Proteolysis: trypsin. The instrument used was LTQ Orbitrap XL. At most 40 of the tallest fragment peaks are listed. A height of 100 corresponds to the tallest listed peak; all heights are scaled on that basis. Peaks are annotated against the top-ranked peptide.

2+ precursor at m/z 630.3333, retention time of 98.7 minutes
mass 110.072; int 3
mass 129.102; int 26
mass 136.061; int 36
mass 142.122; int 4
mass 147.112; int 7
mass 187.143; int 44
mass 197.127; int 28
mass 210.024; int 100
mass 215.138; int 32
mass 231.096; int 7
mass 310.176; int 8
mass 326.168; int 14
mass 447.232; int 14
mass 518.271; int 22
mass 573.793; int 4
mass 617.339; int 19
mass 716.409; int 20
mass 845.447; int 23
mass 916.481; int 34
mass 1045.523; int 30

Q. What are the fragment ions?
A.
- y1, 147.11
- y2, 310.18
- y3, 447.23
- y4, 518.27
- y5, 617.34
- y6, 716.41
- y7, 845.45
- y8, 916.48
- y9, 1045.52
- y10^2+, 573.79
- b2, 215.14
- y1-18, 129.10
- b2-18, 197.13
- b3-18, 326.17
- a2, 187.14
- internal TE, 231.10
- imm. H, 110.07

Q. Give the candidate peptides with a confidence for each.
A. LTEAEVVAHYK
Assignment confidence: high, 99%

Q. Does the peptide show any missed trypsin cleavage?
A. It has none.

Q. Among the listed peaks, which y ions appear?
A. y1, y2, y3, y4, y5, y6, y7, y8, y9 and y10.